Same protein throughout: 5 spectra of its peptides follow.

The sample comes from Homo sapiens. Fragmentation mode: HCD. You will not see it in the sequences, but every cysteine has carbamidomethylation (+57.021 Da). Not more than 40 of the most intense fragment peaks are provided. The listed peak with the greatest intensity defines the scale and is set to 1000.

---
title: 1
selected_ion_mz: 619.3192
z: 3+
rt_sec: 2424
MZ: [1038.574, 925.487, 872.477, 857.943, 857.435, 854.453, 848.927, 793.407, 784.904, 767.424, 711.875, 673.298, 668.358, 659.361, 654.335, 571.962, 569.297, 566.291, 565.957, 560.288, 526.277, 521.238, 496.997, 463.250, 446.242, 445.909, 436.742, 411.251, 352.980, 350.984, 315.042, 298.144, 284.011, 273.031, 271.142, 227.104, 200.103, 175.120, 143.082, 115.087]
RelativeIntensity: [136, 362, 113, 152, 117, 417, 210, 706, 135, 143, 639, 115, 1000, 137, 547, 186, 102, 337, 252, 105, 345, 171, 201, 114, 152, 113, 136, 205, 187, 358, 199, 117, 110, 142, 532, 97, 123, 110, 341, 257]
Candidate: AAQYSPEALASIQN[+0.9840]HVR
Est. probability: 98%
Close rivals: n/a
Explained peaks: 175.120 = y1 +R; 411.251 = y3 +HV; 526.277 = y4 +N[+0.9840]; 654.335 = y5 +Q; 767.424 = y6 +I; 854.453 = y7 +S; 925.487 = y8 +A; 463.250 = y8 2+; 1038.574 = y9 +L; 668.358 = y12 2+ +PEA; 711.875 = y13 2+ +S; 793.407 = y14 2+ +Y; 857.435 = y15 2+ +Q; 571.962 = y15 3+; 143.082 = b2 +AA; 271.142 = b3 +Q; 521.238 = b5 +YS; 848.927 = y15-NH3 2+; 115.087 = a2; 200.103 = int AQ; 227.104 = int PE; 298.144 = int PEA; 569.297 = int PEALAS; 857.943 = y15 2+ isotope

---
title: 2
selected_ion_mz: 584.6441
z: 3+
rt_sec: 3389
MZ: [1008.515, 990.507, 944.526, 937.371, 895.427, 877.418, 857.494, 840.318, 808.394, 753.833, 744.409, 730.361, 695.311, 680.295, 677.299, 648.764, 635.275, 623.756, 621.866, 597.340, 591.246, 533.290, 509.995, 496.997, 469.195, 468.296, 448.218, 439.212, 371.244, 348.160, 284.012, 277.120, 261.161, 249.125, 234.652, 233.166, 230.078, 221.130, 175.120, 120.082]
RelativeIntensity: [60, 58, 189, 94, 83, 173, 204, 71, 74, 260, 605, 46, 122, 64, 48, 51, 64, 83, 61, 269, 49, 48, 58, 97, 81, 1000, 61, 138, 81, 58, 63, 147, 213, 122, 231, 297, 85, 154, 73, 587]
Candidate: FLATDM[+15.9949]ISIFEPPVR
Est. probability: 99%
Close rivals: n/a
Explained peaks: 175.120 = y1 +R; 371.244 = y3 +PV; 468.296 = y4 +P; 234.652 = y4 2+; 597.340 = y5 +E; 744.409 = y6 +F; 857.494 = y7 +I; 944.526 = y8 +S; 261.161 = b2 +FL; 695.311 = b6; 808.394 = b7 +I; 895.427 = b8 +S; 1008.515 = b9 +I; 677.299 = b6-H2O; 877.418 = b8-H2O; 990.507 = b9-H2O; 233.166 = a2; 249.125 = int FE-CO; 277.120 = int FE; 348.160 = int M[+15.9949]IS; 120.082 = F immonium

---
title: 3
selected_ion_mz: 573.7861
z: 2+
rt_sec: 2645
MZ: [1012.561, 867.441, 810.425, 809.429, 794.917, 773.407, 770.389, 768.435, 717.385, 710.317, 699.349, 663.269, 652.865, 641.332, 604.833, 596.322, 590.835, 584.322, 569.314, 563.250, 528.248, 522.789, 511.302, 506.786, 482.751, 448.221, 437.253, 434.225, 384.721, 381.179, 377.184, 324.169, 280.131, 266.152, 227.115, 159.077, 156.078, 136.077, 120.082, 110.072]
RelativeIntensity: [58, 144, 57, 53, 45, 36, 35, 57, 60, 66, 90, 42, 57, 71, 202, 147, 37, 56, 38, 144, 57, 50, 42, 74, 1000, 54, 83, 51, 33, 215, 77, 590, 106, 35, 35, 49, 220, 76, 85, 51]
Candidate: [-17.0265]-QAPPADFIPAH
Est. probability: 99%
Close rivals: n/a
Explained peaks: 156.078 = y1 +H; 227.115 = y2 +A; 324.169 = y3 +P; 437.253 = y4 +I; 584.322 = y5 +F; 699.349 = y6 +D; 770.389 = y7 +A; 867.441 = y8 +P; 434.225 = y8 2+; 482.751 = y9 2+ +P; 280.131 = b3 +[-17.0265]-QAP; 377.184 = b4 +P; 448.221 = b5 +A; 563.250 = b6 +D; 710.317 = b7 +F; 266.152 = int APP; 381.179 = int PPAD; 528.248 = int PPADF; 641.332 = int PPADFI; 110.072 = H immonium; 120.082 = F immonium

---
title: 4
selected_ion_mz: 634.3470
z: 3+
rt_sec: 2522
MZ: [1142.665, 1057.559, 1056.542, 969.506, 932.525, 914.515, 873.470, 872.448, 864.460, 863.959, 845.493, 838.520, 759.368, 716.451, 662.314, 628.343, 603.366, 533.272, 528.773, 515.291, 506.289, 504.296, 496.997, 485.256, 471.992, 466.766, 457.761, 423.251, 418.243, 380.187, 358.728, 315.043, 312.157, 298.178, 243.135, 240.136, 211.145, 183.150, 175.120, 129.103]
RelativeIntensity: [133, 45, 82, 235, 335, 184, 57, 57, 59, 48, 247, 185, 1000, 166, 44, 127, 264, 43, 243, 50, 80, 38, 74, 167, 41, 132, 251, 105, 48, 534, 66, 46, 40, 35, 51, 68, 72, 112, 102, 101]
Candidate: RYLAVLESPIPEDKDR
Est. probability: 99%
Close rivals: n/a
Explained peaks: 175.120 = y1 +R; 418.243 = y3 +KD; 533.272 = y4 +D; 662.314 = y5 +E; 759.368 = y6 +P; 380.187 = y6 2+; 872.448 = y7 +I; 969.506 = y8 +P; 485.256 = y8 2+; 1056.542 = y9 +S; 528.773 = y9 2+; 504.296 = b4; 603.366 = b5 +V; 716.451 = b6 +L; 358.728 = b6 2+; 845.493 = b7 +E; 423.251 = b7 2+; 932.525 = b8 +S; 466.766 = b8 2+; 515.291 = b9 2+ +P; 1142.665 = b10 +I; 863.959 = b15 2+; 914.515 = b8-H2O; 457.761 = b8-H2O 2+; 506.289 = b9-H2O 2+; 628.343 = prec-H2O 3+; 183.150 = int PI-CO; 211.145 = int PI; 243.135 = int LE; 298.178 = int SPI; 864.460 = b15 2+ isotope

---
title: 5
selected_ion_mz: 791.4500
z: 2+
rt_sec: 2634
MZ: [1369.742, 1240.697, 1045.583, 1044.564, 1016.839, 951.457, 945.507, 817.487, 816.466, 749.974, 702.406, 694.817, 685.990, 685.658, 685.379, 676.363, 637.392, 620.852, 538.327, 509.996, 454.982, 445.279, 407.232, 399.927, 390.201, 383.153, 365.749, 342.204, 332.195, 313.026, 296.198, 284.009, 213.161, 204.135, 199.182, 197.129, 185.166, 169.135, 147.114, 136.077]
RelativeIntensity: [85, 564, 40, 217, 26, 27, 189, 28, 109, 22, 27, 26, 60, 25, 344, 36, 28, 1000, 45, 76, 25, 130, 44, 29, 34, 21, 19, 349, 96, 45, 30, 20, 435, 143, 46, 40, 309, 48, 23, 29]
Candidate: VIEPVVENSGILQGK
Est. probability: 99%
Close rivals: n/a
Explained peaks: 147.114 = y1 +K; 204.135 = y2 +G; 332.195 = y3 +Q; 445.279 = y4 +L; 816.466 = y8; 945.507 = y9 +E; 1240.697 = y12 +PVV; 620.852 = y12 2+; 1369.742 = y13 +E; 685.379 = y13 2+; 213.161 = b2 +VI; 342.204 = b3 +E; 538.327 = b5 +PV; 637.392 = b6 +V; 676.363 = y13-H2O 2+; 185.166 = a2; 169.135 = int PV-CO; 197.129 = int PV; 296.198 = int PVV

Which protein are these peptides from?
EF-hand domain-containing protein 1 (EFHC1, Q5JVL4).

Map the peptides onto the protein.
QAPPADFIPAH (79-89), VIEPVVENSGILQGK (133-147), RYLAVLESPIPEDKDR (421-436), FLATDMISIFEPPVR (443-457), AAQYSPEALASIQNHVR (520-536).

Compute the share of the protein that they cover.
74 of 640 residues covered (12%).